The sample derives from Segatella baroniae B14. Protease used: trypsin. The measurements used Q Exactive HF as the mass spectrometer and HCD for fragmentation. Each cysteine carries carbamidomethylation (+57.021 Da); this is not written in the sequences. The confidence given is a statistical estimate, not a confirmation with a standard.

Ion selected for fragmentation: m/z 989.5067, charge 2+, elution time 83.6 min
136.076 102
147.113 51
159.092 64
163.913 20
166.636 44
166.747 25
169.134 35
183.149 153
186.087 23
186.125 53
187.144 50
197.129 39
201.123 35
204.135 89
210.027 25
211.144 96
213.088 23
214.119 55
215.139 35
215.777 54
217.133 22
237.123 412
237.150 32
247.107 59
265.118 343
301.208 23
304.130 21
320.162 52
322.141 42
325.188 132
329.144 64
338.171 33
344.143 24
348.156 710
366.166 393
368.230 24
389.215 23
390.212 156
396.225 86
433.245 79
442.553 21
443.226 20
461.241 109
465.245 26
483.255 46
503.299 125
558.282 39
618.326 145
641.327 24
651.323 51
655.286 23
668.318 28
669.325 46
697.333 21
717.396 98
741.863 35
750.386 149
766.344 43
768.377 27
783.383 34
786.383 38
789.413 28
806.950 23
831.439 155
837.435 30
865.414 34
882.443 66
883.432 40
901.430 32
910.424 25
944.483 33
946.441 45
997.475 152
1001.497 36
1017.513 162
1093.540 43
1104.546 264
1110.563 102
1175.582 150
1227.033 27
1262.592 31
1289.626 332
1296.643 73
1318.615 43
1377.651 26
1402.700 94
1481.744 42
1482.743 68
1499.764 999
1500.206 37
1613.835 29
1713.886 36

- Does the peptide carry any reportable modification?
  No.

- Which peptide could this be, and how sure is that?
  TYTLPINASWNVDLWGK, secure, 99%

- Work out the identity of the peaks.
  136.08 immonium Y; 147.11 y1; 159.09 immonium W; 183.15 LP-CO internal; 186.09 NA internal; 186.13 y2-H2O; 187.14 TL-CO internal; 197.13 TL-H2O internal; 204.14 y2; 211.14 LP internal; 214.12 NV internal; 215.14 TL internal; 237.12 a2; 247.11 b2-H2O; 265.12 b2; 325.19 PIN internal; 329.14 NVD internal; 338.17 a3; 348.16 b3-H2O; 366.17 b3; 390.21 y3; 396.23 PINA internal; 461.24 b4-H2O; 483.26 PINAS internal; 503.30 y4; 618.33 y5; 717.40 y6; 741.86 y13-NH3 2+; 750.39 y13 2+; 831.44 y7; 944.48 b9-NH3; 1017.51 y8; 1104.55 y9; 1175.58 y10; 1289.63 y11; 1402.70 y12; 1481.74 y13-H2O; 1482.74 y13-NH3; 1499.76 y13; 1713.89 y15

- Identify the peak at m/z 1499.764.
  Peak m/z 1499.764 -> y13: the last 13 residues (PINASWNVDLWGK), charge 1+.

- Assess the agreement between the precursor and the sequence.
  A theoretical m/z of 989.5071 puts the error at -0.4 ppm.

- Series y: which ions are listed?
  y1, y2, y3, y4, y5, y6, y7, y8, y9, y10, y11, y12, y13 and y15.